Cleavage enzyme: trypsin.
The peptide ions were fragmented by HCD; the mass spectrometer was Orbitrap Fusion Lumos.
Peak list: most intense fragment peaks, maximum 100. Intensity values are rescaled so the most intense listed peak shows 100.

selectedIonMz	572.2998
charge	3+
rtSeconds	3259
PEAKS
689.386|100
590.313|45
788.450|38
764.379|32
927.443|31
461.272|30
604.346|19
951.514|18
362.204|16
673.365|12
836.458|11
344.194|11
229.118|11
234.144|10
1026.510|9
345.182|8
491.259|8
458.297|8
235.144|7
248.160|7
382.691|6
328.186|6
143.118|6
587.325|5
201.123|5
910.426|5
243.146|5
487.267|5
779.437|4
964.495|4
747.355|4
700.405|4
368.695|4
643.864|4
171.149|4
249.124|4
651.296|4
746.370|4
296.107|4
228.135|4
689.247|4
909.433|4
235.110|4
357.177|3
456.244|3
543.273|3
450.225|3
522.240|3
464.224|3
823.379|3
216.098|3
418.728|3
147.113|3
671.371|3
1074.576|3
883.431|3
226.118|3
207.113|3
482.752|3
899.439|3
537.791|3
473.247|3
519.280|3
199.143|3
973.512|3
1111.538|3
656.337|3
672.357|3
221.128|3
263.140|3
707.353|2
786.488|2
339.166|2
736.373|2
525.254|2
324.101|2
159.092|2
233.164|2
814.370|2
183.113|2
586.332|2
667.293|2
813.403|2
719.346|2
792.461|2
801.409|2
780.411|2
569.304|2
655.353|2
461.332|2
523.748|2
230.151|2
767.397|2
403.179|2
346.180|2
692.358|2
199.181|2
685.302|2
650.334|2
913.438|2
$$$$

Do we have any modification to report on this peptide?
Reportable modification: yes; carbamidomethylation on C6.

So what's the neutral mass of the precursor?
The m/z less the proton mass (1.00728), all multiplied by 3, is 1713.878 Da.

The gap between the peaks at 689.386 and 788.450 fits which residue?
It works out to 99.064, which fits valine (V) (residue mass 99.068).

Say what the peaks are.
y1 +K = 147.113; y2 +S = 234.144; y3 +Q = 362.204; y4 +V = 461.272; y5 +E = 590.313; y6 +V = 689.386; y7 +V = 788.450; y8 +Y = 951.514; y9 +C[Carbamidomethyl] = 1111.538; b2 +NK = 243.146; b3 +T = 344.194; b4 +F = 491.259; b5 +L = 604.346; b6 +C[Carbamidomethyl] = 764.379; b6^2 = 382.691; b7 +Y = 927.443; b7^2 = 464.224; b8 +V = 1026.510; y3-NH3 = 345.182; y6-H2O = 671.371; y6-NH3 = 672.357; b2-NH3 = 226.118; b4-H2O = 473.247; b5-H2O = 586.332; b5-NH3 = 587.325; b6-H2O = 746.370; b6-NH3 = 747.355; b7-H2O = 909.433; b7-NH3 = 910.426; internal VV-CO = 171.149; internal VV = 199.143; internal VE-CO = 201.123; internal QS = 216.098; internal TF-CO = 221.128; internal VQ = 228.135; internal VE = 229.118; internal KT = 230.151; internal YV-CO = 235.144; internal TF = 249.124; internal YV = 263.140; internal C[Carbamidomethyl]Y-CO = 296.107; internal C[Carbamidomethyl]Y = 324.101; internal VVE = 328.186; internal EVQ-H2O = 339.166; internal EVQ = 357.177; internal VEVQ = 456.244; internal TFLC[Carbamidomethyl] = 522.240

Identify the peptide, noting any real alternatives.
NKTFLC[Carbamidomethyl]YVVEVQSK
P(correct): 99%